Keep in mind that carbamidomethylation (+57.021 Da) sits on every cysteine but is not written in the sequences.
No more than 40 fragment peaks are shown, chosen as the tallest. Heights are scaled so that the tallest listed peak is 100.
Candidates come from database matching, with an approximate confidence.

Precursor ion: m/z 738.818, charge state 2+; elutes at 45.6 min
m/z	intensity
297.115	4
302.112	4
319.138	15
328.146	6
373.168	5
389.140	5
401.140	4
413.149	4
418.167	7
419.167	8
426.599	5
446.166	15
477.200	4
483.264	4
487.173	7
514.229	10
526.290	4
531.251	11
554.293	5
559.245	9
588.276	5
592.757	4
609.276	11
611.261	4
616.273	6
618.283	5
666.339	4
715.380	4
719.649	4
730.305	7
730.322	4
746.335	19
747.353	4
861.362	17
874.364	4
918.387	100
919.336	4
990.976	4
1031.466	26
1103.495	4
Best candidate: GSDWLGDQDAIHY, 99%
Modified residues: none
Calculated mass: 1475.6317 Da
Cleavages seen: 7 of 12
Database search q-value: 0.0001
Observed mass: 1475.621 Da
Cleavage: one end was not made by the enzyme
Interpreted peaks: 302.11 int DW | 319.14 y2 | 389.14 int SDW | 418.17 a4 | 446.17 b4 | 531.25 a5 | 559.25 b5 | 588.28 a6 | 609.28 y10++ | 616.27 b6 | 618.28 y5 | 730.31 prec-NH3++ | 746.34 y6 | 861.36 y7 | 918.39 y8 | 1031.47 y9

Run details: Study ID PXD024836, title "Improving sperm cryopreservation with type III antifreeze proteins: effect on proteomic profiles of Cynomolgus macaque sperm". The study asks how antifreeze protein III (AFP III) protects cynomolgus macaque sperm during cryopreservation. Sperm proteomes of three groups were compared: fresh sperm, sperm frozen-thawed without AFP III, and sperm frozen-thawed with 0.1 µg/ml AFP III. Experimental condition: organism: Macaca fascicularis; material: sperm. Proteolytic enzyme: trypsin. These spectra were measured on timsTOF Pro.